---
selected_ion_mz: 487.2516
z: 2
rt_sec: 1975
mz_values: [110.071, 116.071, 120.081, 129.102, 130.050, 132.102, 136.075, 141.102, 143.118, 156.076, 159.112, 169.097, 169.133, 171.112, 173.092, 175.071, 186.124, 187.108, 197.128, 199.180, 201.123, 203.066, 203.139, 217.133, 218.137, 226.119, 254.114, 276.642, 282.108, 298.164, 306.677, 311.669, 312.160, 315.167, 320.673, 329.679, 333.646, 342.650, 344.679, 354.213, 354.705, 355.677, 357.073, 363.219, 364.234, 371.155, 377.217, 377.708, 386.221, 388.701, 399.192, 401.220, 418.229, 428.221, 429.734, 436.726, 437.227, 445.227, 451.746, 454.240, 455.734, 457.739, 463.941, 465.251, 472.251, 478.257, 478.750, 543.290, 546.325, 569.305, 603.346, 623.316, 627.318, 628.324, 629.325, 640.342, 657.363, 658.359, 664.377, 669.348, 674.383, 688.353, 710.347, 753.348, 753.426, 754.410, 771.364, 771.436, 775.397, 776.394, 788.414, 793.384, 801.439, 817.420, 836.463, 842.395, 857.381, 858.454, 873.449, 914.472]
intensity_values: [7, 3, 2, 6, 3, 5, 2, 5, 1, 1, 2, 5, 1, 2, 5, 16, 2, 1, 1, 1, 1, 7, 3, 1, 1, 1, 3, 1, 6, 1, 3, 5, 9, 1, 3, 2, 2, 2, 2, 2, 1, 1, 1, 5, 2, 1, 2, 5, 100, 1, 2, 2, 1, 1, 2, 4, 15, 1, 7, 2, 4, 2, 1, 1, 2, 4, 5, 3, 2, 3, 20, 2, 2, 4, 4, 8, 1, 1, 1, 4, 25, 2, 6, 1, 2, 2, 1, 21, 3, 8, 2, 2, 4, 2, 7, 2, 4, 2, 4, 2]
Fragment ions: {"y_1": 132.102, "y_2": 203.139, "y_4": 418.229, "y_5": 546.325, "y_6": 603.346, "y_7": 674.383, "y_8": 771.436, "y_8(2+)": 386.221, "y_9(2+)": 429.734, "b_2": 203.066, "b_4": 371.155, "b_8": 771.364, "b_9": 842.395, "y_7-NH3": 657.363, "y_8-H2O": 753.426, "y_8-NH3": 754.410, "y_8-H2O(2+)": 377.217, "y_8-NH3(2+)": 377.708, "b_3-H2O": 282.108, "b_8-H2O": 753.348, "a_2": 175.071, "internal PA-CO": 141.102, "internal PA": 169.097, "internal GK": 186.124, "internal PAG": 226.119, "internal PAGK": 354.213, "internal PAGKTN": 569.305}
Putative peptide: DSPAGKTNAL, probability 99%
Molecular formula: C40H68N12O16; Calculated mass: 972.4876 Da; Matched intensity: 53%; Backbone bonds with an ion: 8 of 9; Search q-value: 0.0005; From protein: InaD-like protein (PATJ, Q8NI35); Protein positions: 1110-1119; Measured neutral mass: 972.489 Da; Order taken from the database: T7-N8

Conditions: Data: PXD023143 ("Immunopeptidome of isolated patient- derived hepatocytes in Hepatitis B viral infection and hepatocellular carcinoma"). organism=Homo sapiens. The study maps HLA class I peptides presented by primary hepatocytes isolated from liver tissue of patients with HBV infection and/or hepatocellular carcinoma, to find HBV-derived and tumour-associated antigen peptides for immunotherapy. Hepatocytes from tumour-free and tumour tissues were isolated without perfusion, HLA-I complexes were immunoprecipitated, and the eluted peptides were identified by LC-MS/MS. Note that the peptides were measured with no protease digestion. Instrument and fragmentation method: Orbitrap Fusion Lumos, HCD.